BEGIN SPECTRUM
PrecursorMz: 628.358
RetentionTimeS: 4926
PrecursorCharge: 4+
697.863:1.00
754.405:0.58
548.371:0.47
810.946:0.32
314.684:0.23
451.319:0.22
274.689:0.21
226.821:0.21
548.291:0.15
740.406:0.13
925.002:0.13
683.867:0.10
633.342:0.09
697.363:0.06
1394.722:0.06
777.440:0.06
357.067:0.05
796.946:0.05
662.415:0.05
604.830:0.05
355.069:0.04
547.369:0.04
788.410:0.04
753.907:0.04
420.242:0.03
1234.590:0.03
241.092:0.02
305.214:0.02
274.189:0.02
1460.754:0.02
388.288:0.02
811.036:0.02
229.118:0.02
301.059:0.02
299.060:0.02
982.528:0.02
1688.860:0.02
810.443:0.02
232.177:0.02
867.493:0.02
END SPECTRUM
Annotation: 229.118 internal DI, 274.689 y2^2+, 305.214 tag ion, 420.242 b1, 451.319 y1, 548.291 b6^2+, 548.371 y2, 604.830 b7^2+, 633.342 b8^2+, 662.415 y3, 697.863 b9^2+, 754.405 b10^2+, 777.440 y4, 810.946 b11^2+, 867.493 b12^2+, 925.002 b13^2+, 1394.722 b9
Likeliest peptide: [+304.2071]-DYLRQDIGEILIDNPK[+304.2071] 99%
Formula: C100[13C]14H186N24[15N]4O34; Share of listed intensity explained: 74%; Bonds covered: 11 of 15; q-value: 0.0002; Precursor neutral mass: 2509.403 Da; Order not fixed by the main ion series: Y2-D6

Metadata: Digest: trypsin. Note that the instrument was Orbitrap Fusion Lumos.